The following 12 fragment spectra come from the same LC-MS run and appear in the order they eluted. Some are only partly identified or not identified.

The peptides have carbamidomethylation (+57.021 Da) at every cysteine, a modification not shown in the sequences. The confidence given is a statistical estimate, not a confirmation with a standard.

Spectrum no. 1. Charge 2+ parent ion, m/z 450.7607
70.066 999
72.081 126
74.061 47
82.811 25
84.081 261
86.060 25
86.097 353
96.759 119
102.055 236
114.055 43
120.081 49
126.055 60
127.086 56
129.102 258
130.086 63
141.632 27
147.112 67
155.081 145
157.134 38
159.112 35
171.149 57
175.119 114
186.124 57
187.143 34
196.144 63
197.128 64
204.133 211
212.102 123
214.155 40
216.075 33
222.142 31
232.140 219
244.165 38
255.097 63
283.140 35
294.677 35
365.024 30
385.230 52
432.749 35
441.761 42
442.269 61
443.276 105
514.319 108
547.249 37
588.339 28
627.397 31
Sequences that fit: not identified

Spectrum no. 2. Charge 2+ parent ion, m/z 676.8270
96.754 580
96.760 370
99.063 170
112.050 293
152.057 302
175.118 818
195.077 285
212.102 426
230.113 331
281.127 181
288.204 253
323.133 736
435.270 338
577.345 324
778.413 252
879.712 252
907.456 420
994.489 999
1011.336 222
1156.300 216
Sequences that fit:
#1 QTDTTSAICLSR (60%)
Fragment ions:
ion	m/z
y1	175.118
b2-H2O	212.102
b2	230.113
y8	907.456

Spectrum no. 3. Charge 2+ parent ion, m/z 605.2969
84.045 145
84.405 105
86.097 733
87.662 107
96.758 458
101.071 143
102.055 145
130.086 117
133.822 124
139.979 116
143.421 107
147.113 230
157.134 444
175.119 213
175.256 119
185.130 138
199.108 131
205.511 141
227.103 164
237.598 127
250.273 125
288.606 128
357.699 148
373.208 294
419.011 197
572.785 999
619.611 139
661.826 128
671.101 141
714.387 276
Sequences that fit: no peptide assigned

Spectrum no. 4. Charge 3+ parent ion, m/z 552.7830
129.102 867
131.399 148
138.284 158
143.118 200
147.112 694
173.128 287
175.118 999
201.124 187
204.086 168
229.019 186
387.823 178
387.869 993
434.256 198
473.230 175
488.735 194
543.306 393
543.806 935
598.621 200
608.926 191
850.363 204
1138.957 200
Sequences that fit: unassigned

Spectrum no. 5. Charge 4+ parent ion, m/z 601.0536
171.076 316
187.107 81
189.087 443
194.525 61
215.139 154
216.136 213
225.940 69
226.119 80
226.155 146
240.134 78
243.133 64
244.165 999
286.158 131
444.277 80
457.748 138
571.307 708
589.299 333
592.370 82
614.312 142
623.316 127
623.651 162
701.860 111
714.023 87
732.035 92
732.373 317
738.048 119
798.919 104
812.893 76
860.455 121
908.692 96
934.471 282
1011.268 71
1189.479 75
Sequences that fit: none found

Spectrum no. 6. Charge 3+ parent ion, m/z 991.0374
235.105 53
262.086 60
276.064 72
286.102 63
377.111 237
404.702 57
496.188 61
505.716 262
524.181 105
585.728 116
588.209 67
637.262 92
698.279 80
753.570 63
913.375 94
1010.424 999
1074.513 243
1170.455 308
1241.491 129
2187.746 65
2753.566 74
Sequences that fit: no peptide assigned

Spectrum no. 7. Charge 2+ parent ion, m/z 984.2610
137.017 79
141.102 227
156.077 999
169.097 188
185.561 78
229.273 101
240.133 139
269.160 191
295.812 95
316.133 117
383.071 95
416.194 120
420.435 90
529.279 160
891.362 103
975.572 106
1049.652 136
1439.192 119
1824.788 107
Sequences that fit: none found

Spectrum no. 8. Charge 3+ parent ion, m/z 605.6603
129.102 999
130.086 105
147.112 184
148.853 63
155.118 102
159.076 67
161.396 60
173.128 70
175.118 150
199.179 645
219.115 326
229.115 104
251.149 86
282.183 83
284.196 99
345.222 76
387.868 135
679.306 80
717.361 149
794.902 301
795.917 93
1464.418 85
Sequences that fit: no peptide assigned

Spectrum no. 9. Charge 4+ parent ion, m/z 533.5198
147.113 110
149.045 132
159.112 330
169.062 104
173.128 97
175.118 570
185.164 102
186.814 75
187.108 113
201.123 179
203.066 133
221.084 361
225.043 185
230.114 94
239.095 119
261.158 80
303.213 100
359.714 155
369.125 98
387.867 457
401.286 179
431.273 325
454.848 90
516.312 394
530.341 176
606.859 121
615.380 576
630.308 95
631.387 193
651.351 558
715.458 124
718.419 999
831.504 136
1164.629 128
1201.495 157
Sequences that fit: unassigned

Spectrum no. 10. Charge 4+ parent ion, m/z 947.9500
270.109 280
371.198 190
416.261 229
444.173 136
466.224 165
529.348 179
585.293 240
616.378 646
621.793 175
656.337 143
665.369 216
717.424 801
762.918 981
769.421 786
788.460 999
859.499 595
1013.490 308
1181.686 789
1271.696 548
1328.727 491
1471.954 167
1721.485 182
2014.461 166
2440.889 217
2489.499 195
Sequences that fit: none found

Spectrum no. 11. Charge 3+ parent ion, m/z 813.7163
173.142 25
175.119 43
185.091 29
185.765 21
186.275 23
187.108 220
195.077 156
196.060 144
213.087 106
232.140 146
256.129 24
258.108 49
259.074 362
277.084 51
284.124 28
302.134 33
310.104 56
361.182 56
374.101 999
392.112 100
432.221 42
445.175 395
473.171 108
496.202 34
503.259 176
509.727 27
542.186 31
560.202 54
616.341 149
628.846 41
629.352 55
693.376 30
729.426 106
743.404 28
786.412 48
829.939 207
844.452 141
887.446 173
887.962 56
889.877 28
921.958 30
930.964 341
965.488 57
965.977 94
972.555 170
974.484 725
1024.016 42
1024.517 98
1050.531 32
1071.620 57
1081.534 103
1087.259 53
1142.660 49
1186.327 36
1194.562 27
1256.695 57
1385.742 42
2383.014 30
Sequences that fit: unassigned

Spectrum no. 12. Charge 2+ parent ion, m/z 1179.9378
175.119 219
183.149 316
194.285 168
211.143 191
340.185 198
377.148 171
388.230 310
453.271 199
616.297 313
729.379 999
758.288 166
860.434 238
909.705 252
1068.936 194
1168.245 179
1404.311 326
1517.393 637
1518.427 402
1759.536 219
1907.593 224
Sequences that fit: no confident match

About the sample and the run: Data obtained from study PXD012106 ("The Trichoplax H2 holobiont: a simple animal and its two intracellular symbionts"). The biological source of the sample is Trichoplax sp. H2. Experimental condition: material: whole animals. Protease: trypsin. Fragmentation: HCD; instrument: Q Exactive.